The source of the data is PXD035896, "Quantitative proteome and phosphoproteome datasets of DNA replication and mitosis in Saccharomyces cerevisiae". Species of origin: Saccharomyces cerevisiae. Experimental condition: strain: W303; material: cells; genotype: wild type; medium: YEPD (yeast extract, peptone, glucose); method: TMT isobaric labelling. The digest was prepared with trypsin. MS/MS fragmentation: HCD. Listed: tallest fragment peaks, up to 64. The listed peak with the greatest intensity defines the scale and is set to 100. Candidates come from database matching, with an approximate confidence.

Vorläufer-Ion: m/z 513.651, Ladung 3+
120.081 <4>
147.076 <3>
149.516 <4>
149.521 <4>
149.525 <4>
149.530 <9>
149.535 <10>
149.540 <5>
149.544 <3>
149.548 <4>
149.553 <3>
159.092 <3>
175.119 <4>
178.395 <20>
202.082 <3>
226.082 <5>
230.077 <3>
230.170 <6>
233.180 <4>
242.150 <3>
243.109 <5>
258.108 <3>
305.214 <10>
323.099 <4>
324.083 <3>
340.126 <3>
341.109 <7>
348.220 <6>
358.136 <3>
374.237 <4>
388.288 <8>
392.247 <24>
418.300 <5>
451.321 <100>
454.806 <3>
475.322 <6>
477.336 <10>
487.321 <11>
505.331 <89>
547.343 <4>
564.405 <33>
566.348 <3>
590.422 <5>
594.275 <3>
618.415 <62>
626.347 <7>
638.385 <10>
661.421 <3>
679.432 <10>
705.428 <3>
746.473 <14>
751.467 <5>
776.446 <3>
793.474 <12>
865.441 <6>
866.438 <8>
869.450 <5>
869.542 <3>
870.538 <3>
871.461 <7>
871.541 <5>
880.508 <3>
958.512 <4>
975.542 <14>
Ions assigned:
m/z 451.32: y1+
m/z 505.33: b2+
m/z 618.42: b3+
m/z 564.41: y2+
m/z 392.25: b1+
m/z 746.47: b4+
m/z 975.54: b6+
m/z 793.47: y4+
m/z 487.32: b2-H2O+
m/z 305.21: whole tag
m/z 679.43: y3+
m/z 477.34: a2+
m/z 590.42: a3+
m/z 243.11: QN internal
m/z 958.51: b6-NH3+
m/z 230.08: ND internal
m/z 776.45: y4-NH3+
m/z 242.15: LQ internal
m/z 202.08: ND-CO internal
m/z 358.14: QND internal
m/z 661.42: y3-H2O+
Peptide matches:
#1 [+304.2071]-SILQNDIK[+304.2071] | 99%
Modified residues: a TMTpro tag on the N-terminus and a TMTpro tag on K8
Elemental formula: C56[13C]14H121N13[15N]4O20
Matched intensity: 66%
Bond coverage: 7 of 7
From protein: ATP synthase assembly factor FMC1, mitochondrial (FMC1, P40491)
Protein's organism: Saccharomyces cerevisiae